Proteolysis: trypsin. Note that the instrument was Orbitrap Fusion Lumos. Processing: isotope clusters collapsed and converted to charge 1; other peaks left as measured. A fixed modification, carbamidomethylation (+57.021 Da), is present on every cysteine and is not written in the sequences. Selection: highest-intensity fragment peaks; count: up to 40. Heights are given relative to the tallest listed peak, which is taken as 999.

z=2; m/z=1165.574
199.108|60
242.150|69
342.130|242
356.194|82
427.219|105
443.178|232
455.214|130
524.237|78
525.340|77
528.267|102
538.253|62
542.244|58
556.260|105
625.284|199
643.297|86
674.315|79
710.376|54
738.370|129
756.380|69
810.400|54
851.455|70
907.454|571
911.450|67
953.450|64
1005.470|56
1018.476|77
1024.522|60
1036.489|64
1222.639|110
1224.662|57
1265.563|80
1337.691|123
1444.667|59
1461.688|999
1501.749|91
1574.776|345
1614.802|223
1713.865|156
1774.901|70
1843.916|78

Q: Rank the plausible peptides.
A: TPEDISILPVNDEPGYLQDSK 0.99

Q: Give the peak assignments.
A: b2 (199.108), internal-LQ (242.150), internal-PED (342.130), b4 (443.178), internal-PEDI (455.214), a5 (528.267), b5-H2O (538.253), internal-PEDIS (542.244), b5 (556.260), b6-H2O (625.284), b6 (643.297), y12-NH3 2+ (674.315), b7-H2O (738.370), b7 (756.380), y7 (810.400), b8-H2O (851.455), y8 (907.454), y9-H2O (1018.476), y9 (1036.489), y11 (1265.563), y13-NH3 (1444.667), y13 (1461.688), y14 (1574.776), y16 (1774.901)